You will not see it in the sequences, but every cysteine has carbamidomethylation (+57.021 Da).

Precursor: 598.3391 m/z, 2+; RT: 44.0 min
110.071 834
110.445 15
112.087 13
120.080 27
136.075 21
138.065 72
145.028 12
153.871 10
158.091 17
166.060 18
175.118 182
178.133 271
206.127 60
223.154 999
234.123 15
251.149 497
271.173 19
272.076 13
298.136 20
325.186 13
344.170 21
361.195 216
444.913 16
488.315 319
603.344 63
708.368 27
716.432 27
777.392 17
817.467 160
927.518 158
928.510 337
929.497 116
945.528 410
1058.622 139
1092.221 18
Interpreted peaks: 175.118 is y1 +R, 488.315 is y4 +SLL, 603.344 is y5 +D, 716.432 is y6 +I, 817.467 is y7 +T, 945.528 is y8 +Q, 1058.622 is y9 +I, 251.149 is b2 +HI, 708.368 is b6, 158.091 is y1-NH3, 271.173 is y2-NH3, 927.518 is y8-H2O, 928.510 is y8-NH3, 361.195 is b3-H2O, 777.392 is b7-H2O, 223.154 is a2, 110.071 is immonium H, 112.087 is immonium R-NH3
Candidates:
* HIQTIDSLLR | secure, 99%
Precursor error: -7.0 ppm
Backbone bonds with an ion: 7 of 9
Source protein: Nuclear protein AMMECR1 (AMMECR1, Q9Y4X0)
Neutral mass: 1194.664 Da
Order taken from the database: S7-L9

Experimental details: The material is from Homo sapiens. Acquired with HCD fragmentation.